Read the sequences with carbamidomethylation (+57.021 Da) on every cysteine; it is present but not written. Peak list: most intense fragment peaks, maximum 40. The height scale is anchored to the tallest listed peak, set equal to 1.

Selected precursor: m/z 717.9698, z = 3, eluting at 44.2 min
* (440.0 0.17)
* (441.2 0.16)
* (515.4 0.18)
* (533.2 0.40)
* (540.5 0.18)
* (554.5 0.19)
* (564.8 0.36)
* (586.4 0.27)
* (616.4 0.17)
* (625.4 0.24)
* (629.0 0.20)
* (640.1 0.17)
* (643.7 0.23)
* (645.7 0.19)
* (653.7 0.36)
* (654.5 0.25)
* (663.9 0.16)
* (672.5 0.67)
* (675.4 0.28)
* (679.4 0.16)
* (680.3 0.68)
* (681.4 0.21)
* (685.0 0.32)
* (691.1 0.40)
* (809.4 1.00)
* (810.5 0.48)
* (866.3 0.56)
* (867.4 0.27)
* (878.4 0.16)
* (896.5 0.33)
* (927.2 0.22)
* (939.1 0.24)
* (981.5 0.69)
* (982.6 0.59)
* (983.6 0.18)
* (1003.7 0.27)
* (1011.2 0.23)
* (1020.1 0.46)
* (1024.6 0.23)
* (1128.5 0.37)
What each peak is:
b_8 809.4
y_7 981.5
y_5 680.3
y_10(2+) 672.5
y_6 866.3
y_17(2+) 1020.1
y_4 533.2
y_8 1128.5
y_8(2+) 564.8
b_9 896.5
b_11(2+) 586.4
b_17(2+) 1003.7
y_6 isotope 867.4
a_6 625.4
b_16(2+) 939.1
y_17-18(2+) 1011.2
b_10 1024.6
b_12(2+) 643.7
y_15(2+) 927.2
y_5 isotope 681.4
y_9(2+) 629.0
b_9-18 878.4
Match: IGETHDGVSQM[Oxidation]DWM[Oxidation]EQEK
Est. probability: 99%
Also possible: none close
Modifications: oxidation on M11 and oxidation on M14
Precursor error: -0.4 ppm
Matched intensity: 64%
Source protein: Elongation factor G (fusA, Q601W8)
Position in protein: 40-57
Species: Mesomycoplasma hyopneumoniae
Order taken from the database: G2-E3, T4-V8, E15-Q16

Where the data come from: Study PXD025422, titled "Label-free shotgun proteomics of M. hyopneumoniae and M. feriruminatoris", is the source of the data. The study covers Mesomycoplasma hyopneumoniae 232 and Mycoplasma feriruminatoris. The sample: strain: 232; material: cells; medium: Hayflick medium without glucose with 0.5% sodium pyruvate; time: 48 h growth. Digestion protease: trypsin. Peptides were fragmented with CID and the spectra were recorded on LTQ Orbitrap Velos. Fragment masses are of low resolution, good to about 0.5 m/z.